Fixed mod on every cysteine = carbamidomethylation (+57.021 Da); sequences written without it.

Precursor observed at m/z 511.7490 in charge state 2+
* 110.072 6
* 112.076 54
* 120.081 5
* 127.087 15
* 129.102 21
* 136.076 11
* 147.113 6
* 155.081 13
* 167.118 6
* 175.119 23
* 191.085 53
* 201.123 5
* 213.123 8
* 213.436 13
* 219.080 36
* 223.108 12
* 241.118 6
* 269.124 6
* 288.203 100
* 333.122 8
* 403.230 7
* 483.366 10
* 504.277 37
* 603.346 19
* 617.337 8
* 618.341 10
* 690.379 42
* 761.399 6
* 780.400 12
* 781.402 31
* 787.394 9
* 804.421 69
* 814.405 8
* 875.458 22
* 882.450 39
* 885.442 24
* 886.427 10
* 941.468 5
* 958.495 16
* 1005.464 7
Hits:
1) M[Oxidation]ANSVTDLR (99%)
Formula: C40H71N13O16S; Error: -2.7 ppm; Explained intensity: 56%; Organism: Homo sapiens; Measured neutral mass: 1021.483 Da; Order taken from the database: none
Matched peaks:
* 110.072 6 (?)
* 112.076 54 (?)
* 120.081 5 (?)
* 127.087 15 (?)
* 129.102 21 (?)
* 136.076 11 (?)
* 147.113 6 (?)
* 155.081 13 (b2-CH4SO)
* 167.118 6 (?)
* 175.119 23 (y1)
* 191.085 53 (a2)
* 201.123 5 (VT internal)
* 213.123 8 (?)
* 213.436 13 (?)
* 219.080 36 (b2)
* 223.108 12 (?)
* 241.118 6 (?)
* 269.124 6 (b3-CH4SO)
* 288.203 100 (y2)
* 333.122 8 (b3)
* 403.230 7 (y3)
* 483.366 10 (?)
* 504.277 37 (y4)
* 603.346 19 (y5)
* 617.337 8 (?)
* 618.341 10 (?)
* 690.379 42 (y6)
* 761.399 6 (?)
* 780.400 12 (?)
* 781.402 31 (?)
* 787.394 9 (y7-NH3)
* 804.421 69 (y7)
* 814.405 8 (?)
* 875.458 22 (y8)
* 882.450 39 (?)
* 885.442 24 (?)
* 886.427 10 (?)
* 941.468 5 (?)
* 958.495 16 (?)
* 1005.464 7 (?)

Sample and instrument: Origin (species): Homo sapiens. Sample details: strain: U2OS; material: cell lysate pull-down (bound fraction); extract: nanotrap immunoprecipitation. Peptides were generated by digestion with trypsin. These spectra were measured on Q Exactive HF. Peaks come from MaxQuant's processed lists, in which most multiply charged fragments are given as 1+.